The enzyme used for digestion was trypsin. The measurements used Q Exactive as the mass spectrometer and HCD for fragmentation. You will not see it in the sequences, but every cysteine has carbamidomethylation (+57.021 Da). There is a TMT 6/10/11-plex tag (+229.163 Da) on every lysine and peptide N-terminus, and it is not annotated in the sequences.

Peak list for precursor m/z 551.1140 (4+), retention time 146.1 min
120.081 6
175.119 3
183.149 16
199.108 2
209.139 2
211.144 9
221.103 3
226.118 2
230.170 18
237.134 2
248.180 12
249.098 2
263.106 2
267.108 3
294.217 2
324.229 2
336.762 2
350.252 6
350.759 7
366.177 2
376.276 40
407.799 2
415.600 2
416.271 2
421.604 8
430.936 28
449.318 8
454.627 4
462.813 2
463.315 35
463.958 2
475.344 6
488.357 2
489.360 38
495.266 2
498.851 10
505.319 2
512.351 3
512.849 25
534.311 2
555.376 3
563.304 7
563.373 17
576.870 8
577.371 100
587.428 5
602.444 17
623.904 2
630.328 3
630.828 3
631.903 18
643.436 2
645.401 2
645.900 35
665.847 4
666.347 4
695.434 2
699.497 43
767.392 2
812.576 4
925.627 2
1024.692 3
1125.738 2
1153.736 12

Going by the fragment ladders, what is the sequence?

With m/z 551.1140 and charge 4+, the precursor has a neutral mass of 2200.427 Da.

From a start of water plus a proton (19.018), the y ions read from the C-terminal end:
y1 376.276: +357.258 = K(+229.16)
y2 489.360: +113.084 = L/I
y3 602.444: +113.084 = L/I
y4 699.497: +97.053 = P
y5 812.576: +113.079 = L/I
Mass difference, last y ion to MH+: 1388.86 = a stretch that the mass alone does not identify

b ladder, read from the N-terminal end, beginning with a proton (1.007):
b1 587.428: +586.421 = K(+229.16) with the terminal +229.16
b(n) 925.627: +338.199 = a stretch that the mass alone does not identify
b(n) 1024.692: +99.065 = V
b(n) 1153.736: +129.044 = E

Joining the ladders at b 1153.736 and y 812.576: 236.13 = a gap that could be H + V

The steps fix K[gap 338.199]VE[gap 236.13]LPLLK, where a mass stands for residues that they leave open. L stands for leucine or isoleucine, which have the same mass.

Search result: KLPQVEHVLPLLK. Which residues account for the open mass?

LPQ weighs 338.195, for the gap of 338.199.
HV weighs 236.127, for the gap of 236.13.
Whole peptide: calculated 2200.428 Da, measured 2200.427.

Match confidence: confident
Interpreted peaks: 577.371 b6++ | 699.497 y4+ | 376.276 y1+ | 489.360 y2+ | 645.900 b7++ | 463.315 b4++ | 430.936 b7+++ | 512.849 b5++ | 230.170 tag ion | 602.444 y3+ | 183.149 internal-LP-CO | 1153.736 b6+ | 211.144 internal-LP | 350.759 b2++ | 350.252 y4++ | 587.428 b1+ | 812.576 y5+ | 1024.692 b5+ | 267.108 internal-EH | 695.434 b8++ | 925.627 b4+ | 366.177 internal-VEH | 463.958 b8+++ | 209.139 internal-HV-CO | 1125.738 a6+ | 226.118 internal-PQ | 237.134 internal-HV | 294.217 b1++ | 324.229 internal-LPL | 249.098 internal-EH-H2O